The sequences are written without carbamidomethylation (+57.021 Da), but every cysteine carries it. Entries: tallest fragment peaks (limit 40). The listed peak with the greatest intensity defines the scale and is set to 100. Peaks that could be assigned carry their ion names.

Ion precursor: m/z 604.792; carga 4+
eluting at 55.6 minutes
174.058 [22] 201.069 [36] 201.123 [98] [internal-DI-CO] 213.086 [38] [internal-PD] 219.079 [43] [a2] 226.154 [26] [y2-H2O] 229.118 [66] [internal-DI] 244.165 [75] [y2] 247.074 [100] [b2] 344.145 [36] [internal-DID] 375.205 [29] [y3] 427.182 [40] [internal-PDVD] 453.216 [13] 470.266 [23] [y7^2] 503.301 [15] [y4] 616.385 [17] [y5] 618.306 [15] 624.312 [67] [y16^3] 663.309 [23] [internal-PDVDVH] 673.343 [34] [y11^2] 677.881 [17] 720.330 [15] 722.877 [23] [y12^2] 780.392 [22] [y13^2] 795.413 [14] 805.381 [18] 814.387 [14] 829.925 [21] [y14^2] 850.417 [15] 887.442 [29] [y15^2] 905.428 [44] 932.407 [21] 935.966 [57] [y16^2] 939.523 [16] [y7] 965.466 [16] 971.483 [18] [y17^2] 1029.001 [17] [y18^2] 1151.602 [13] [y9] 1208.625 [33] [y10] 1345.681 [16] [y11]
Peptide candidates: {"MDIDAPDVDVHGPDWHLKMPK": 0.99}
PTMs: none | Theoretical neutral mass: 2415.1351 Da | Explained intensity: 79% | Taxon: Homo sapiens | Observed mass: 2415.139 Da

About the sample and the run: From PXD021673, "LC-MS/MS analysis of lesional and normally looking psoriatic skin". The sample originates from Homo sapiens. Experimental condition: material: healthy skin; clinical group: healthy volunteer. Digestion: trypsin. The measurements used Q Exactive as the mass spectrometer and HCD for fragmentation.